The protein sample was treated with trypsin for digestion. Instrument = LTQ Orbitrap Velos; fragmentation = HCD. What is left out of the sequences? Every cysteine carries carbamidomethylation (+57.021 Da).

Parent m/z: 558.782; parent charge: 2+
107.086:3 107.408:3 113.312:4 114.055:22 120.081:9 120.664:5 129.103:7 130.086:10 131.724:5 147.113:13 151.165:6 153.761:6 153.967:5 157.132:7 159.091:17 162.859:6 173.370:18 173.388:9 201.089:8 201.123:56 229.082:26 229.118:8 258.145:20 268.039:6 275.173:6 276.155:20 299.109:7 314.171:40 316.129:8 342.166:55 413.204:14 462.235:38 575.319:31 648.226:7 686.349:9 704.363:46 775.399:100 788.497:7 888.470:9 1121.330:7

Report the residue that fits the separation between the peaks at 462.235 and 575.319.
The gap equals 113.084 and corresponds to leucine or isoleucine (L/I), which has a residue mass of 113.084.

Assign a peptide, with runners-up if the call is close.
[+42.0106]-ADLAELWEK, probability 99%

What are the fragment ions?
y6 775.399, internal DL-28 201.123, b3 342.166, y5 704.363, a3 314.171, y3 462.235, y4 575.319, b2 229.082, b1 114.055, y2-18 258.145, y2 276.155, imm W 159.091, b4 413.204, y1 147.113, y1-17 130.086, y5-18 686.349, a2 201.089, internal DL 229.118, internal WE 316.129, y1-18 129.103

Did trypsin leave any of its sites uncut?
The peptide contains none.

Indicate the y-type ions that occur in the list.
y1, y2, y3, y4, y5 and y6.